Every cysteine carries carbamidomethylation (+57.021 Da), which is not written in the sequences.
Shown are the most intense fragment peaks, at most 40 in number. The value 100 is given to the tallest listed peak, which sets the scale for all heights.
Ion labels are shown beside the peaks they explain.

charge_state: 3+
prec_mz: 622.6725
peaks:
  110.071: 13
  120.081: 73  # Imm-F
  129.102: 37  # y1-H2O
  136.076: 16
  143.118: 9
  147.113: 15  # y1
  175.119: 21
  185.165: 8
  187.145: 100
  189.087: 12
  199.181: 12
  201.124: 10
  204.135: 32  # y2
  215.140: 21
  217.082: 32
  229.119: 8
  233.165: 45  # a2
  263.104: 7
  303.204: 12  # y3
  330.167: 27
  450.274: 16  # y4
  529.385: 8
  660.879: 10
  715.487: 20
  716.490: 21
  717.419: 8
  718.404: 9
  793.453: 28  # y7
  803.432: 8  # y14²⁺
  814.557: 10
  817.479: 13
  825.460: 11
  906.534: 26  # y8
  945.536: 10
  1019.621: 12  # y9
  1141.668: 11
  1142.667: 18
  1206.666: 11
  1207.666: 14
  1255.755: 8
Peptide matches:
1. LFDNN(+0.98)NKLLTEIFVGK - less likely
2. LFDNNN(+0.98)KLLTEIFVGK - less likely
3. LFDN(+0.98)NNKLLTEIFVGK - less likely

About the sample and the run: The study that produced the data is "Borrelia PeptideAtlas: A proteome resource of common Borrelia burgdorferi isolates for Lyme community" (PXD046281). Species: Borreliella burgdorferi. Sample details: run type: fraction series; strain: B31-5A4; extract: total proteome, high pH reversed-phase fractionation; fraction: fraction 9.